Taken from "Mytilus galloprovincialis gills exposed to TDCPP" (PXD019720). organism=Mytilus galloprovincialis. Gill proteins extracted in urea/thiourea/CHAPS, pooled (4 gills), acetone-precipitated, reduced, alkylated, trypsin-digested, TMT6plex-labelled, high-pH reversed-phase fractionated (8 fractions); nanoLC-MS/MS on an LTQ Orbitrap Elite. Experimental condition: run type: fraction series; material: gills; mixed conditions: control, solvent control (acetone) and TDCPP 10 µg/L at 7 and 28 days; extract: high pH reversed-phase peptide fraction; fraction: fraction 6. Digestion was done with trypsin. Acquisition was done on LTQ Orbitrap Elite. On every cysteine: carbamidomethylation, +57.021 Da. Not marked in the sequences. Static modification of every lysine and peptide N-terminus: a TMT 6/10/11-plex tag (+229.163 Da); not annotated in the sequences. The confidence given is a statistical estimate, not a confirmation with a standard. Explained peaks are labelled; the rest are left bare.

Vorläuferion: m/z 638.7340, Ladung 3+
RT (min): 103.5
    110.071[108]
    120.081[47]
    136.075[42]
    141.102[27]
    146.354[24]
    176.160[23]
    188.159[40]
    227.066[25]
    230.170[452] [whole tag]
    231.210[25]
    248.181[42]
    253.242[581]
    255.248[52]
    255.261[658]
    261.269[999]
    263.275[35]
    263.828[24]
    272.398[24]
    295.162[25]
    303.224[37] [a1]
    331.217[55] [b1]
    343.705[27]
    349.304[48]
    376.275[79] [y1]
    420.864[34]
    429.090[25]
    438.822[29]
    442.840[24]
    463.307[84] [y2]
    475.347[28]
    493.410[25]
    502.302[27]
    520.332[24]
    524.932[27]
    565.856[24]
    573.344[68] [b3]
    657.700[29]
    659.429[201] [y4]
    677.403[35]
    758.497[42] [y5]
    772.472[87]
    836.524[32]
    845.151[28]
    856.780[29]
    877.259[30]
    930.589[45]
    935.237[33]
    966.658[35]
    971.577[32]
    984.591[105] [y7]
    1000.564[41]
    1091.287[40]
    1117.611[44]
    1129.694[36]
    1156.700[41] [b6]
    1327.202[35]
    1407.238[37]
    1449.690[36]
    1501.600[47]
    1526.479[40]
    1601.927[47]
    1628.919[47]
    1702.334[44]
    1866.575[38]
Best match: TIEKPEVPVSK, 90%
Precursor mass error: -0.2 ppm; Intensity explained: 22%; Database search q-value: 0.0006; Source protein: Neurabin (MGAL_10B001781, A0A8B6DH68); Taxon: Mytilus galloprovincialis